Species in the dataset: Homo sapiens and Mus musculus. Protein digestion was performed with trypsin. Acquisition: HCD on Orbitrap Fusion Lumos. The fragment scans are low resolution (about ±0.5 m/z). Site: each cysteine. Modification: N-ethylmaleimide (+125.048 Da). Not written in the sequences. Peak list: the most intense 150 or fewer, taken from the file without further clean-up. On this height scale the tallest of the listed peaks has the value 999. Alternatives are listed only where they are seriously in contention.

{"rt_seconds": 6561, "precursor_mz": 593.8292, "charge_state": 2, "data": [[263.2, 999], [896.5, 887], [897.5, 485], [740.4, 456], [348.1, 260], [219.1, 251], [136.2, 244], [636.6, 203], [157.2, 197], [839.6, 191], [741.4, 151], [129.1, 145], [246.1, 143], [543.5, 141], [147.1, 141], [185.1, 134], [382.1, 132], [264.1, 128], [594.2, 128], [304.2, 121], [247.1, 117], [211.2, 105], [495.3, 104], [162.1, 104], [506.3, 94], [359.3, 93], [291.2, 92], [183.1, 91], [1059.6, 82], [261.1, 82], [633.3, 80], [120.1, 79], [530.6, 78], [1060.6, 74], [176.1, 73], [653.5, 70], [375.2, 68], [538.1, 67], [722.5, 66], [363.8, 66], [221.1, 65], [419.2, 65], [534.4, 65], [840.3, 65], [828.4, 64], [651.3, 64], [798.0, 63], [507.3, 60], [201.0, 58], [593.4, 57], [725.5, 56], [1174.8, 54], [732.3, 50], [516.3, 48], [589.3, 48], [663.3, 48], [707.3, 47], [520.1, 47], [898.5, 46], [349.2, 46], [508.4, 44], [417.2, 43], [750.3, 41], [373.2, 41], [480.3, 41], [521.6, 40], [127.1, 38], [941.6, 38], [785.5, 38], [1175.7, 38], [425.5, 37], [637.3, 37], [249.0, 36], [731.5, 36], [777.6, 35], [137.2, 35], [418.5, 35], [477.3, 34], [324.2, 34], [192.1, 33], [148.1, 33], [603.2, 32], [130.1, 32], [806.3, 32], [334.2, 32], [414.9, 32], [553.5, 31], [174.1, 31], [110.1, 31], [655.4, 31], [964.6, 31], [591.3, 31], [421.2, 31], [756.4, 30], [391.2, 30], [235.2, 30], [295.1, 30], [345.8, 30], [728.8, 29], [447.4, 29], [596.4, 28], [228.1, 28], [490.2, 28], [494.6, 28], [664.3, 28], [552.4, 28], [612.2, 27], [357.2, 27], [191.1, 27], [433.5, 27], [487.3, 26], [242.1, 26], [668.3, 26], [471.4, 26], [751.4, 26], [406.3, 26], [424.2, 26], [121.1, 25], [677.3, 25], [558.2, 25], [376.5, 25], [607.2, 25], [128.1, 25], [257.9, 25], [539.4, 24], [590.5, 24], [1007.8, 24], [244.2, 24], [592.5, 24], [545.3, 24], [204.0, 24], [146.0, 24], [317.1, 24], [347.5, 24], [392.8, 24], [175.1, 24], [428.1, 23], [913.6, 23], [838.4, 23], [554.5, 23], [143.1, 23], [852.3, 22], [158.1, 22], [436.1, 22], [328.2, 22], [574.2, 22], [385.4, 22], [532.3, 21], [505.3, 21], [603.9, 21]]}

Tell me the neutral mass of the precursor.
1185.644 Da, i.e. (m/z − 1.00728) × 2.

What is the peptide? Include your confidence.
(+26.02)-TYGVSFFLVK (fairly high)

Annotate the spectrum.
y1 (147.1); y2 (246.1); y3 (359.3); y4 (506.3); y5 (653.5); y6 (740.4); y7 (839.6); y8 (896.5); y9 (1059.6); b2 (291.2); b3 (348.1); b7 (828.4); y1-H2O (129.1); y6-H2O (722.5); b5-H2O (516.3); b6-H2O (663.3); a2 (263.2); imm F (120.1); imm Y (136.2); y6 isotope (741.4); y8 isotope (897.5)

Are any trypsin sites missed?
No site was missed.